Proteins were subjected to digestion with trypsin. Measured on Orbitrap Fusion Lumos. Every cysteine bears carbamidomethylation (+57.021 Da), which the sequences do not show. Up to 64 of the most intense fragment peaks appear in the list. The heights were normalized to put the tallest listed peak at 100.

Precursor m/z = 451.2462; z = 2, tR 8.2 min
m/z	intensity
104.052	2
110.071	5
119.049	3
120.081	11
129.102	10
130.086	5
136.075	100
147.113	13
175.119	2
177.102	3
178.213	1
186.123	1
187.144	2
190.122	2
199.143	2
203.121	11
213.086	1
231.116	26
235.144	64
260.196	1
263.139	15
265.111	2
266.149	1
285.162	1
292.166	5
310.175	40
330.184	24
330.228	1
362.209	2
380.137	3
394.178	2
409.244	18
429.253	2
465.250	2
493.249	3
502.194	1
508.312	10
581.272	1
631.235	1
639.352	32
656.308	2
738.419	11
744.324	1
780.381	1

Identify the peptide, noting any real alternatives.
YVMVVYK (0.99)

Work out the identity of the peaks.
- 136.075: imm. Y
- 235.144: a2
- 310.175: y2
- 639.352: y5
- 231.116: VM internal
- 330.184: VMV internal
- 409.244: y3
- 263.139: b2
- 147.113: y1
- 203.121: VM-CO internal
- 738.419: y6
- 508.312: y4
- 129.102: y1-H2O
- 292.166: y2-H2O
- 130.086: y1-NH3
- 493.249: b4
- 362.209: VVY internal
- 104.052: imm. M
- 465.250: a4
- 394.178: b3
- 429.253: VMVV internal
- 199.143: VV internal

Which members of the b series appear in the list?
b2, b3 and b4.